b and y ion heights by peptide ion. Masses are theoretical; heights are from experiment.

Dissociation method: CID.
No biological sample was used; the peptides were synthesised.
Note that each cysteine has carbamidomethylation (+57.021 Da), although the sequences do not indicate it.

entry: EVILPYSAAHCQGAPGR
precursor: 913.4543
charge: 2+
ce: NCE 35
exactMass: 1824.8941
mzs: [329.193,342.202,400.230,455.286,457.252,477.222,541.287,552.339,556.257,585.310,621.303,637.788,685.332,686.315,713.843,715.403,742.857,745.341,749.361,799.399,802.435,826.398,848.933,873.472,882.400,944.509,953.437,1024.474,1081.568,1111.506,1241.598,1274.569,1369.657,1371.622,1426.678,1484.706,1497.715,1651.790]
intensities: [16,11,2,2,8,1,2,5,7,5,2,4,2,98,2,3,50,22,2,29,3,2,12,11,45,7,20,14,11,16,4,7,4,100,1,5,17,1]
annotation: ["y3","b3","y4","b4","y5","y9++","b10++","b5","y11++","y6","b11++","y12++","b12++","y13++","b13++","b6","y14++","y7","b14++","y15++","b7","b16++","y16++","b8","y8","b9","y9","y10","b10","y11","b11","y12","b12","y13","b13","y14","b14","b16"]

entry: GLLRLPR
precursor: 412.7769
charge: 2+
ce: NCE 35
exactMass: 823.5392
mzs: [171.113,175.119,271.182,272.172,277.195,284.197,325.721,327.724,384.266,385.256,440.298,541.357,553.382,650.435,654.441]
intensities: [27,44,10,69,1,14,13,30,16,100,63,6,54,24,6]
annotation: ["b2","y1","y4++","y2","b5++","b3","b6++","y5++","y6++","y3","b4","y4","b5","b6","y5"]

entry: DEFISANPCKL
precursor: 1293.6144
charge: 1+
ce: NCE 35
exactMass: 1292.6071
mzs: [392.145,420.228,505.229,517.280,592.261,631.323,663.298,702.360,777.341,789.392,874.394,902.476,1034.425,1049.545,1162.520,1178.587]
intensities: [6,6,5,100,3,32,4,14,5,35,3,10,4,13,5,11]
annotation: ["b3","y3","b4","y4","b5","y5","b6","y6","b7","y7","b8","y8","b9","y9","b10","y10"]

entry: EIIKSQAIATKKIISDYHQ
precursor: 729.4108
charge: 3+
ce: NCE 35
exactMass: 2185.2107
mzs: [242.660,243.134,284.135,356.218,447.199,477.785,502.264,528.308,562.226,566.311,592.356,616.835,649.258,652.354,656.403,699.404,708.896,712.945,744.414,762.342,769.487,770.441,808.444,813.003,851.960,870.517,875.426,883.525,916.007,952.049,954.562,972.549,1003.521,1020.578,1029.091,1055.609,1131.616,1183.704]
intensities: [2,3,8,2,39,1,7,4,3,3,3,4,36,4,19,2,3,13,3,16,14,6,6,7,42,100,22,4,24,14,5,20,15,28,2,4,2,5]
annotation: ["b4++","b2","y2","b3","y3","b9++","y8++","b10++","y4","y9++","b11++","y10++","y5","y11++","b12++","b6","y12++","b13++","y13++","y6","b14++","b7","y14++","b15++","y15++","b16++","y7","b8","y16++","b17++","b9","y17++","y8","b18++","y18++","b10","y9","b11"]

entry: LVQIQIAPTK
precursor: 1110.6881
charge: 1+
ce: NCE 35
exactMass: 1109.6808
mzs: [341.218,345.213,416.250,454.302,529.334,582.361,657.393,695.445,766.482,770.477,863.535,898.536,964.583,997.604]
intensities: [21,14,44,17,34,30,28,48,100,32,5,25,17,6]
annotation: ["b3","y3","y4","b4","y5","b5","y6","b6","b7","y7","b8","y8","b9","y9"]

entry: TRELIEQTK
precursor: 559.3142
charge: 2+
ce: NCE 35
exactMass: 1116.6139
mzs: [248.160,250.645,258.156,371.708,376.219,387.199,430.740,435.738,486.261,500.283,505.262,508.790,613.367,618.346,731.430,742.409,860.472,870.468,971.516]
intensities: [32,1,10,8,26,9,4,7,19,27,43,10,72,12,11,100,19,87,43]
annotation: ["y2","b4++","b2","b6++","y3","b3","y7++","b7++","b8++","b4","y4","y8++","b5","y5","y6","b6","y7","b7","b8"]

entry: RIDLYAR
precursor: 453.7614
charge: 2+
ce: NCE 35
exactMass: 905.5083
mzs: [175.119,246.156,270.192,385.219,409.219,498.303,522.303,637.330,661.367,732.404,750.414]
intensities: [20,2,4,87,5,10,100,19,27,41,24]
annotation: ["y1","y2","b2","b3","y3","b4","y4","y5","b5","b6","y6"]

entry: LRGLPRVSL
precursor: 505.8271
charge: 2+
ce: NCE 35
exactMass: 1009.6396
mzs: [219.134,270.192,318.202,347.230,396.764,440.298,449.285,474.303,571.356,684.440,741.462,879.552,897.563]
intensities: [3,2,2,7,2,24,100,2,4,1,8,3,3]
annotation: ["y2","b2","y3","b6++","b7++","b4","y8++","y4","y5","y6","y7","b8","y8"]

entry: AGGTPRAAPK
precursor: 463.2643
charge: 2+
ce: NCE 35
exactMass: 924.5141
mzs: [147.113,186.087,244.166,287.135,315.203,320.200,341.685,370.724,386.240,390.212,399.235,427.746,540.289,611.326,639.394,682.363,740.441,779.416,797.463]
intensities: [3,3,39,8,3,4,2,5,2,18,15,30,3,7,48,100,1,3,17]
annotation: ["y1","b3","y2","b4","y3","y6++","b8++","y7++","y4","b9++","y8++","y9++","b6","b7","y6","b8","y7","b9","y8"]